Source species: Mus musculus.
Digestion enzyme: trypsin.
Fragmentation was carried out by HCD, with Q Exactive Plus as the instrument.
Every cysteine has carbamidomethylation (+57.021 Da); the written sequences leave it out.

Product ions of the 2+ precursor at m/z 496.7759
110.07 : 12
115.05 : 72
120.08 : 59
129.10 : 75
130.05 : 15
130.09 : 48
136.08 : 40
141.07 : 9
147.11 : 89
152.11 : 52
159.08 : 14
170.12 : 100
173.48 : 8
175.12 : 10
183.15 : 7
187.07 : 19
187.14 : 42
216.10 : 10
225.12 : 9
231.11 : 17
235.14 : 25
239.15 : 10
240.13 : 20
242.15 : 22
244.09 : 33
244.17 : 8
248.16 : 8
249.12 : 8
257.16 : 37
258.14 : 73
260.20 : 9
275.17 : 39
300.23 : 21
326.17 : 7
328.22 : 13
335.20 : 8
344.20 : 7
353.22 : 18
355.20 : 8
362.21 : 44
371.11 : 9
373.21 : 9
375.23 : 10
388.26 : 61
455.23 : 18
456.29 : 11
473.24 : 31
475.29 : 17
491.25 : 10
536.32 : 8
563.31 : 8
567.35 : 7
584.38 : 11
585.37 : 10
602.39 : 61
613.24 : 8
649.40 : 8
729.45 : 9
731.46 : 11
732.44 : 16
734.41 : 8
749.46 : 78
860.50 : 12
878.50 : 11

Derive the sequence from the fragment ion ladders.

Precursor neutral mass is 991.537 Da (m/z 496.7759, charge state 2+).

The y series is read from the C-terminus and starts from water plus a proton (19.018):
y1 147.11: +128.09 = K
y2 275.17: +128.06 = Q
y3 388.26: +113.09 = L/I
y 602.39: +214.13 = possibly L/I + T
y 749.46: +147.07 = F
y 878.50: +129.04 = E
Last y -> MH+ (whole peptide): 114.04 = a mass that would fit N, or G + G

Reading from the N-terminal end, the b series starts at a proton (1.007):
b 115.05: +114.04 = a mass that would fit N, or G + G
b 244.09: +129.04 = E

Putting the steps together: [114.04 Da]EF[214.13 Da]LQK. This is not a full sequence. I and L are not distinguished.

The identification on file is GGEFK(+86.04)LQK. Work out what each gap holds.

Gap 114.04 -> GG (114.043)
Gap 214.13 -> K(+86.04) (214.132)
Total: 991.534 Da calculated, 991.537 Da from the precursor.

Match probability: 90%
Assignments: 115.05: b2, 120.08: immonium F, 129.10: y1-H2O, 130.09: y1-NH3, 147.11: y1, 159.08: internal-GE-CO, 187.07: internal-GE, 216.10: a3, 242.15: internal-LQ, 244.09: b3, 257.16: y2-H2O, 258.14: y2-NH3, 275.17: y2, 300.23: internal-K(+86.04)L-CO, 328.22: internal-K(+86.04)L, 362.21: internal-FK(+86.04), 375.23: y5 2+, 388.26: y3, 473.24: internal-EFK(+86.04)-H2O, 475.29: internal-FK(+86.04)L, 491.25: internal-EFK(+86.04), 584.38: y4-H2O, 585.37: y4-NH3, 602.39: y4, 732.44: y5-NH3, 749.46: y5, 860.50: y6-H2O, 878.50: y6